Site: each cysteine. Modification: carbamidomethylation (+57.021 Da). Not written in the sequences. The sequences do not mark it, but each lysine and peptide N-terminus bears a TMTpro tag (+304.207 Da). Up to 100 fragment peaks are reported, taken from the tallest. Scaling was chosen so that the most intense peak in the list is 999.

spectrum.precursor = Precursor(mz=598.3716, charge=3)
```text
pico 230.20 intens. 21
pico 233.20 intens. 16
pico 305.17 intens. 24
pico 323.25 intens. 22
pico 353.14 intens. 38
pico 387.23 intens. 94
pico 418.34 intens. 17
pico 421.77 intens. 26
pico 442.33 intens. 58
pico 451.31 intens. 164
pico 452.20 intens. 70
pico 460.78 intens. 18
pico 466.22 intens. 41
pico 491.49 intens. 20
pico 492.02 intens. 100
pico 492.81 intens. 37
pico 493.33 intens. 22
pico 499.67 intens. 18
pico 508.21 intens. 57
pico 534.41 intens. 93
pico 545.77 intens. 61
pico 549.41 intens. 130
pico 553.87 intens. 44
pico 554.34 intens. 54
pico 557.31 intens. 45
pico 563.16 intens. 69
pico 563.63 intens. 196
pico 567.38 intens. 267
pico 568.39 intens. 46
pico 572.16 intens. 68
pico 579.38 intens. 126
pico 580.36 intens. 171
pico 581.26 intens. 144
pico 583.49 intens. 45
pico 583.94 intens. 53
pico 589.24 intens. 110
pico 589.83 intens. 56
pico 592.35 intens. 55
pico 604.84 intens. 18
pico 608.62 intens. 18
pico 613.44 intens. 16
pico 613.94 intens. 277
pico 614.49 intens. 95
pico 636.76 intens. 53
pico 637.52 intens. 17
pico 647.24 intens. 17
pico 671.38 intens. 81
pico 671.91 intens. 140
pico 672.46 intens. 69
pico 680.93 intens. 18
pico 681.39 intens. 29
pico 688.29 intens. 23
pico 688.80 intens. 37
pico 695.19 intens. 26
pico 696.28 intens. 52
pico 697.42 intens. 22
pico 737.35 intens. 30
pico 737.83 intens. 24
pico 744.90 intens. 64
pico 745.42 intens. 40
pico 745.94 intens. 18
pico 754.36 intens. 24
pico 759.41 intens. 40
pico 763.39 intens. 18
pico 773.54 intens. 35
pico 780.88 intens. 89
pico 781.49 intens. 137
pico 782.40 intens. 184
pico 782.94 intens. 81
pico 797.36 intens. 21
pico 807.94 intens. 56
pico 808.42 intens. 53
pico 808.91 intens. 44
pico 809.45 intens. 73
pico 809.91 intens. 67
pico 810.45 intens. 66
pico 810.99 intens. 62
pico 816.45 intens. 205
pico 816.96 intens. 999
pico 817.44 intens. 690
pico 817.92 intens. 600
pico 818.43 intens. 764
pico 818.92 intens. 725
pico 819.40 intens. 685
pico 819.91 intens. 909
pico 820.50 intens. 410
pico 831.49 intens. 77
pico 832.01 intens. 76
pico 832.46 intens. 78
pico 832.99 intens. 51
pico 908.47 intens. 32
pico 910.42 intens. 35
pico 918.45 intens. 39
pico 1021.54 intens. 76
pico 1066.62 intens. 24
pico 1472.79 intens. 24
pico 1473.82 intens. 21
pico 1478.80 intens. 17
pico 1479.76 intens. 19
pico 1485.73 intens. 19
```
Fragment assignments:
- 451.31: y1+
- 613.94: y5++
- 671.38: y6++
- 567.38: b2+
- 696.28: b3+
- 809.45: b4+
- 910.42: b5+
- 549.41: y4++ or b2-H2O+
- 568.39: b2+ isotope
- 697.42: b3+ isotope
Match: FDELTKK
Probability correct: 90%
Modified residues: only the fixed ones | Error: +0.8 ppm | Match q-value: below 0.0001

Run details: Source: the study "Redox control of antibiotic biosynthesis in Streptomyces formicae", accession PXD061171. Organism(s): Streptomyces formicae. Sample details: material: whole-cell biomass; medium: SFM agar; time: 5 days growth. Proteins were digested with trypsin. Spectra were recorded on Orbitrap Eclipse using CID fragmentation. Fragment tolerance: 0.5 m/z.